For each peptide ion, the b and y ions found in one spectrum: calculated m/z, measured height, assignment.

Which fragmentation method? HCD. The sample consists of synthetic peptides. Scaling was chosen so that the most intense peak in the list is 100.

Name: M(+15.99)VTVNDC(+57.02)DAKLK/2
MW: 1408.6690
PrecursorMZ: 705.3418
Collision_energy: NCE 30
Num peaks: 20
147.113 12 y1
247.111 57 b2
260.197 14 y2
348.159 30 b3
388.292 9 y3
447.227 5 b4
459.329 13 y4
482.232 5 y8^2
531.766 4 y9^2
574.356 2 y5
582.290 24 y10^2
631.824 2 y11^2
676.297 2 b6
734.387 15 y6
849.413 20 y7
951.355 2 b8
963.456 84 y8
1062.525 47 y9
1163.573 100 y10
1262.641 5 y11

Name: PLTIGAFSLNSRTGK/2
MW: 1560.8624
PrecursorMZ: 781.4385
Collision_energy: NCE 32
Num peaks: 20
147.113 5 y1
211.144 34 b2
312.192 48 b3
425.276 4 b4
461.283 2 y4
548.315 7 y5
553.334 3 b6
569.304 8 y11^2
625.846 9 y12^2
662.358 14 y6
676.370 27 y13^2
708.386 2 b14^2
732.912 8 y14^2
775.442 13 y7
862.474 36 y8
1009.543 49 y9
1080.580 22 y10
1137.601 100 y11
1250.685 27 y12
1351.733 28 y13

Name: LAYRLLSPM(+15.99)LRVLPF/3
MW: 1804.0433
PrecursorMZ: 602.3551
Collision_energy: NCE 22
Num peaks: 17
185.128 3 b2
263.139 48 y2
365.734 2 b6^2
376.223 1 y3
409.250 2 b7^2
494.786 17 y8^2
538.302 3 y9^2
665.887 1 b11^2
715.421 6 b12^2
730.461 3 b6
744.477 1 y6
771.963 100 b13^2
810.968 10 y13^2
817.493 7 b7
846.487 3 y14^2
988.565 2 y8
1075.597 2 y9

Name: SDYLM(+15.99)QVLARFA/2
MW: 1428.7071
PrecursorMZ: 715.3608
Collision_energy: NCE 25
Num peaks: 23
203.066 8 b2
237.123 27 y2
366.130 69 b3
393.224 66 y3
464.262 84 y4
476.258 16 y8^2
479.214 29 b4
532.800 20 y9^2
577.346 100 y5
597.303 72 b10^2
614.331 35 y10^2
626.249 28 b5
670.837 9 b11^2
676.414 43 y6
754.308 18 b6
804.473 74 y7
853.376 34 b7
951.508 78 y8
966.460 23 b8
1037.497 14 b9
1064.592 27 y9
1193.598 22 b10
1227.655 5 y10

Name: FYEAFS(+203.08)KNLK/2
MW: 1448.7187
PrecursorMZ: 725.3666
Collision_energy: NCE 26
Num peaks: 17
147.113 25 y1
260.197 10 y2
311.139 100 b2
374.240 19 y3
440.182 51 b3
502.335 19 y4
505.779 5 y7^2
511.219 24 b4
570.301 31 y8^2
651.832 22 y9^2
652.314 9 b9^2
658.287 13 b5
792.446 27 y5
939.515 42 y6
1010.552 52 y7
1139.594 57 y8
1190.536 3 b8

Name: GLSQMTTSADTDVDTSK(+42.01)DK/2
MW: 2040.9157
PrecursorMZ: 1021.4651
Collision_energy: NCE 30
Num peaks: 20
171.113 37 b2
258.145 11 b3
262.140 17 y2
386.203 17 b4
432.245 23 y3
517.244 20 b5
519.277 47 y4
618.292 14 b6
620.325 68 y5
735.352 66 y6
806.371 3 b8
834.420 48 y7
949.447 28 y8
1050.495 59 y9
1165.522 86 y10
1236.559 78 y11
1323.591 100 y12
1424.639 79 y13
1525.686 92 y14
1656.727 29 y15

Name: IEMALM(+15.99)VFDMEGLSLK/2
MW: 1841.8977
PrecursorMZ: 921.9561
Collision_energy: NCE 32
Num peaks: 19
147.113 16 y1
243.134 100 b2
260.197 10 y2
347.229 33 y3
374.174 42 b3
445.212 54 b4
460.313 6 y4
517.334 20 y5
558.296 15 b5
646.377 12 y6
705.331 3 b6
777.417 5 y7
892.444 5 y8
1039.513 9 y9
1138.581 10 y10
1285.617 38 y11
1398.701 19 y12
1469.738 5 y13
1600.778 5 y14